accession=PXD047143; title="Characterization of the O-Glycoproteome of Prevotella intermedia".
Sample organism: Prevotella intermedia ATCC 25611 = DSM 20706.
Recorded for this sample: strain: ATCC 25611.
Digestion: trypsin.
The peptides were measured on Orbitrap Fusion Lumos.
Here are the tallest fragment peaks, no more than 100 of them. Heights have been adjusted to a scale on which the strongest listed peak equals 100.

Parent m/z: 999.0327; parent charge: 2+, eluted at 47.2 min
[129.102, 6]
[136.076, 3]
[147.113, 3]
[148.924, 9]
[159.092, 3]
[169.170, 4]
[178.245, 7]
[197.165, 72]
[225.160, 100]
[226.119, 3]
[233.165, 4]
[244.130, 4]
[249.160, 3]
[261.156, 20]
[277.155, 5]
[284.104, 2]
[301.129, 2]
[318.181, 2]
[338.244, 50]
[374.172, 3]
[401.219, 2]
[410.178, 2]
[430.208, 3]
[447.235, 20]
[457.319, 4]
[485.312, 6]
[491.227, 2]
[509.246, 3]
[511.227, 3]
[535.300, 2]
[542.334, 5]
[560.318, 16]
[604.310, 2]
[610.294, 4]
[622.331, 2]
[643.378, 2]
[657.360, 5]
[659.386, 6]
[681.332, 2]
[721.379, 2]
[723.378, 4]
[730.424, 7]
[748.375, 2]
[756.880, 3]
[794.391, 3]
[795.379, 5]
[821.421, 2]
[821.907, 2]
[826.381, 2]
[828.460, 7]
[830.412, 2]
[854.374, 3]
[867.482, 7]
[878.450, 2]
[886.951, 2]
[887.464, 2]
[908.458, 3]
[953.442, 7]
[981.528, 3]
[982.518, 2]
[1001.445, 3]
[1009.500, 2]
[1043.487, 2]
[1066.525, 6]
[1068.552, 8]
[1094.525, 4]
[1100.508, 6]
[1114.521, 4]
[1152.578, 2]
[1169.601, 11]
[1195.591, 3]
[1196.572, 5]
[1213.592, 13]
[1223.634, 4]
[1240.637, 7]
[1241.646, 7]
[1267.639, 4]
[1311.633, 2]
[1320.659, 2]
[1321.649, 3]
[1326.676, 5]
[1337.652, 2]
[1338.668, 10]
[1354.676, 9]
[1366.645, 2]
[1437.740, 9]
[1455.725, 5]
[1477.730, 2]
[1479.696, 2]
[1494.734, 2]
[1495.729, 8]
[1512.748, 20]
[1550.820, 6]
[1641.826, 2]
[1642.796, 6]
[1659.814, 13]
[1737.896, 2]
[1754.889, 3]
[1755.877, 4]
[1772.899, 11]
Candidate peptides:
- VVLFGTNATSNYAVIWNK | fairly confident, 90%
Modified residues: none
Chemical formula: C93H141N23O26
Theoretical neutral mass: 1996.0418 Da
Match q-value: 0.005
Protein: Exo-alpha-sialidase (PI172_0082, A0AAD1BGA8)
Order not fixed by the main ion series: V1-Y12
Peak assignments: 147.113 y1+, 261.156 y2+, 447.235 y3+, 560.318 y4+, 659.386 y5+, 730.424 y6+, 1267.639 b12+, 1338.668 b13+, 1437.740 b14+, 1550.820 b15+, 129.102 y1-H2O+, 244.130 y2-NH3+, 430.208 y3-NH3+, 1320.659 b13-H2O+, 1321.649 b13-NH3+, 136.076 immonium Y, 159.092 immonium W